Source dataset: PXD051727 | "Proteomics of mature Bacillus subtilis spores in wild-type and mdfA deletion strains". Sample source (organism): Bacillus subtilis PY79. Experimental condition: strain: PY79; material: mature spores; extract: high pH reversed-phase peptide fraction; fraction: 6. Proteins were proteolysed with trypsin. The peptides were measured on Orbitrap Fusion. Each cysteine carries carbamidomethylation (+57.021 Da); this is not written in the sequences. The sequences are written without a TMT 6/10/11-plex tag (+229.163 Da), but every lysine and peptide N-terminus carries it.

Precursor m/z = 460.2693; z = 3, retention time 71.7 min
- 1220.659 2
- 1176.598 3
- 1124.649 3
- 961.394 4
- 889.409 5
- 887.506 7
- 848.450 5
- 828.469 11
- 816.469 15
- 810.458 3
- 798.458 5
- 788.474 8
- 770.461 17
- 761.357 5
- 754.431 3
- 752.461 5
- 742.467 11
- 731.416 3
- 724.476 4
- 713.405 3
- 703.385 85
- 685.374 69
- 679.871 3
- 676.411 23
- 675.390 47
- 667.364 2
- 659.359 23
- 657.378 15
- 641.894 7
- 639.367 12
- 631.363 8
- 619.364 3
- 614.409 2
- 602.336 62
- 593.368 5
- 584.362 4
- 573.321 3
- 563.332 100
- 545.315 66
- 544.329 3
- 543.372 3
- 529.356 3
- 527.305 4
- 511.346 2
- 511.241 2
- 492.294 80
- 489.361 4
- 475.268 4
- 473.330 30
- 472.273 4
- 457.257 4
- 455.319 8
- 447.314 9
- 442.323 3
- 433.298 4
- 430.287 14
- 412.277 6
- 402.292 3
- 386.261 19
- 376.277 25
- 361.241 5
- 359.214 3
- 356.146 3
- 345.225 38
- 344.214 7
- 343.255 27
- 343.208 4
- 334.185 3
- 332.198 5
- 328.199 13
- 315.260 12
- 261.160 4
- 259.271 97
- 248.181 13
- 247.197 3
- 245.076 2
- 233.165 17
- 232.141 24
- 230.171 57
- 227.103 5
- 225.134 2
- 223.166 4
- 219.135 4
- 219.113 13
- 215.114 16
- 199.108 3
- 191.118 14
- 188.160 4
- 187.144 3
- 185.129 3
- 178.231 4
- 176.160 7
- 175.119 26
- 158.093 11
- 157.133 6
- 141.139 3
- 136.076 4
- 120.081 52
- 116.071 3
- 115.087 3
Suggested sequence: LSDGTLAFIGR
Posterior probability: 99%
PTMs: only the fixed ones; Chemical formula: C59[13C]4H104N15[15N]O18; Share of listed intensity explained: 66%; Backbone bonds with an ion: 10 of 10; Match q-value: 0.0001; Source protein: Surfactin synthase subunit 2 (srfAB, Q04747); Residues: 1886-1896; Protein's organism: Bacillus subtilis
Identified fragments: imm. F (120.081), LA-CO internal (157.133), y(1)-NH3 (158.093), y(1) (175.119), LA internal (185.129), AF-CO internal (191.118), y(2)-NH3 (215.114), AF internal (219.113), cleaved tag (230.171), y(2) (232.141), FI-CO internal (233.165), FI internal (261.160), a(1) (315.260), y(3)-NH3 (328.199), LAF internal (332.198), b(1) (343.255), y(3) (345.225), a(2) (402.292), b(2)-H2O (412.277), b(2) (430.287), y(4) (492.294), b(3)-H2O (527.305), b(3) (545.315), y(5) (563.332), b(4) (602.336), a(5) (675.390), y(6) (676.411), b(5)-H2O (685.374), b(5) (703.385), a(6) (788.474), b(6)-H2O (798.458), b(6) (816.469), b(7) (887.506)